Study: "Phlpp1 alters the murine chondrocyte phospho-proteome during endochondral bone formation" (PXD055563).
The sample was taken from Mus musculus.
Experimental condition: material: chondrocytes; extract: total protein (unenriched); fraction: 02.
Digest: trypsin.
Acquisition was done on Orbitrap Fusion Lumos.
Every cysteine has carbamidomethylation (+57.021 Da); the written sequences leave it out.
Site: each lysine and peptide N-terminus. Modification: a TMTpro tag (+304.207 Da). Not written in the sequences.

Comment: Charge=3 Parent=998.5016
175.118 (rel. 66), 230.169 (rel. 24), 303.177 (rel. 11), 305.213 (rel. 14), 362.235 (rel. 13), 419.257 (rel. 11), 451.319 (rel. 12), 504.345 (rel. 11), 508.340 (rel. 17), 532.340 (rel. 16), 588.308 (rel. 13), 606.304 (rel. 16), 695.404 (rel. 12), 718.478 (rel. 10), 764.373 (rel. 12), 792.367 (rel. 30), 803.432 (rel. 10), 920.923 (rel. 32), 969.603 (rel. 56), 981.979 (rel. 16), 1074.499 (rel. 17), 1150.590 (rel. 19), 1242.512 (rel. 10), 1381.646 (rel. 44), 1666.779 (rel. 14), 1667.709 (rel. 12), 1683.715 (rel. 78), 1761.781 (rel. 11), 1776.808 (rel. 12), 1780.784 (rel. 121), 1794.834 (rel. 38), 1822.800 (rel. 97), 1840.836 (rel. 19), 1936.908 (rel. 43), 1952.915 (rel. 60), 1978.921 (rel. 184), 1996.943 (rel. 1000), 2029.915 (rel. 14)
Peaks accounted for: y1 451.319, y2 508.340, y4 718.478, y7 969.603, b1 362.235, b3 606.304, b5 792.367, b8 1074.499, a5 764.373, tag ion 305.213
Top hit: GEDGEPGQPGSPGPTGENGPPGPLGK
Confidence: probable, 90%
Modifications: only the fixed ones | Elemental formula: C116[13C]14H203N31[15N]4O45 | Explained intensity: 9% | From protein: Collagen alpha-2(XI) chain (Col11a2, Q64739) | Organism: Mus musculus